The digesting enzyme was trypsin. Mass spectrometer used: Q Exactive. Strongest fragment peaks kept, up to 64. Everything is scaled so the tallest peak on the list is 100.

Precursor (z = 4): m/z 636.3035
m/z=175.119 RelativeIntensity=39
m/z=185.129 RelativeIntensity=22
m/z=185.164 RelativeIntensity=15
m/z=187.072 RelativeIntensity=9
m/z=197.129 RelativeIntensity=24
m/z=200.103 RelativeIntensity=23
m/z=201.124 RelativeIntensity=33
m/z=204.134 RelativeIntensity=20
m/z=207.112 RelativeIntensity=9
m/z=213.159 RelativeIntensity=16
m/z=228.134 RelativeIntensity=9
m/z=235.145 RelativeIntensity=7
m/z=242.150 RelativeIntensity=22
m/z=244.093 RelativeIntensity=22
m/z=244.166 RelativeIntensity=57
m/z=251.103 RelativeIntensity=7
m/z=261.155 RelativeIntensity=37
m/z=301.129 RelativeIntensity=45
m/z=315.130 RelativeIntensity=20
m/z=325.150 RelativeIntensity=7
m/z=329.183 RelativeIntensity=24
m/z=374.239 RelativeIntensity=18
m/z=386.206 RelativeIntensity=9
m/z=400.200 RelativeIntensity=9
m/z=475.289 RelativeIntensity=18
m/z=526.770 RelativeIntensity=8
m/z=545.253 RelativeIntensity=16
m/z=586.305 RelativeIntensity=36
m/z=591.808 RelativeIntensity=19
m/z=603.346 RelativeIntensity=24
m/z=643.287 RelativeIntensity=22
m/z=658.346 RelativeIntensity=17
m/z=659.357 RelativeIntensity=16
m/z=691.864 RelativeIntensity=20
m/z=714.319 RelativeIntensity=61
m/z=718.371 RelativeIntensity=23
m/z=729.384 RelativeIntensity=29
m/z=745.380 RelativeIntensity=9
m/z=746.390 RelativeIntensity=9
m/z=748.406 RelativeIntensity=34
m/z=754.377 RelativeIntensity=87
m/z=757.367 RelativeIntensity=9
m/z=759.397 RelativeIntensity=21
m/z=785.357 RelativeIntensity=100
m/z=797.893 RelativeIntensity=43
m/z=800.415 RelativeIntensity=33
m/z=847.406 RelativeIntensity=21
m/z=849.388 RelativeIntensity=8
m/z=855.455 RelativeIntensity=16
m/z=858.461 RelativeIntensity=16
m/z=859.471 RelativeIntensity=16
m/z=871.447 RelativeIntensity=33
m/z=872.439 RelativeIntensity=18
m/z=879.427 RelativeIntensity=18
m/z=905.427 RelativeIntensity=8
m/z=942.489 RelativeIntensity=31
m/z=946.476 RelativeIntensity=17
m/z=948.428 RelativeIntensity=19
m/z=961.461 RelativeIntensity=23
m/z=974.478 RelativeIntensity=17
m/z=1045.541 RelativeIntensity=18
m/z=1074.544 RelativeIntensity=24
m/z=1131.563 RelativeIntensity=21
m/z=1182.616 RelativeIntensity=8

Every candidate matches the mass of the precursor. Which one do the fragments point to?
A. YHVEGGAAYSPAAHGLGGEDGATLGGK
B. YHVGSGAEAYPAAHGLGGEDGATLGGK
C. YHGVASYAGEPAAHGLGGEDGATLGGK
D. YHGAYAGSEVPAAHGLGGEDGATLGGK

Answer: A
Matched b and y ions by option: 19 for A, 13 for B, 13 for C and 12 for D.

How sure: very strong
Peaks accounted for:
187.072	internal EG
200.103	internal GAA
204.134	y2
228.134	internal GLG
244.093	internal EGG
251.103	internal YS
261.155	y3
301.129	b2
315.130	internal EGGA
329.183	internal TLGG
374.239	y4
400.200	b3
475.289	y5
603.346	y7
643.287	b6
714.319	b7
718.371	y8
745.380	y17-H2O 2+
754.377	y17 2+
757.367	a8
785.357	b8
797.893	y18 2+
847.406	y9
879.427	y19 2+
948.428	b9
961.461	y11
1074.544	y12
1131.563	y13